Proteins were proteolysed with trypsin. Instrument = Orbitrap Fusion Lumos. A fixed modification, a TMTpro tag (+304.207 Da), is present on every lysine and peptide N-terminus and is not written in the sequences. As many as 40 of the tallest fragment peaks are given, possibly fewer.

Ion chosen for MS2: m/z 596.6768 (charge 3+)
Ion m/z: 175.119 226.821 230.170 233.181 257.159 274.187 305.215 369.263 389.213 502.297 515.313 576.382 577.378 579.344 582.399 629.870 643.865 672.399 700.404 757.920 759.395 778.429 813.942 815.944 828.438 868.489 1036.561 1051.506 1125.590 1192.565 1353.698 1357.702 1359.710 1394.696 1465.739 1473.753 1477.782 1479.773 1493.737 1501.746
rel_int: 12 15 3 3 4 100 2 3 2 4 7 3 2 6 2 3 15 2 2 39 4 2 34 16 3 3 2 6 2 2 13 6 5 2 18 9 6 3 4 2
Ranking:
1. KYEQEIDVR, 99%
Elemental formula: C67[13C]14H132N16[15N]4O24
Mass error: +0.6 ppm
Bond coverage: 7 of 8
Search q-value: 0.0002
Stretches of unproven order: Y2-E3
Identified fragments: 274.19 -> y2+; 757.92 -> b7++; 643.87 -> b5++; 175.12 -> y1+; 515.31 -> b3++; 579.34 -> b4++; 1051.51 -> y8+; 257.16 -> y2-NH3+; 759.40 -> y6+; 502.30 -> y4+; 369.26 -> b1++; 305.22 -> tag ion; 700.40 -> b6++; 389.21 -> y3+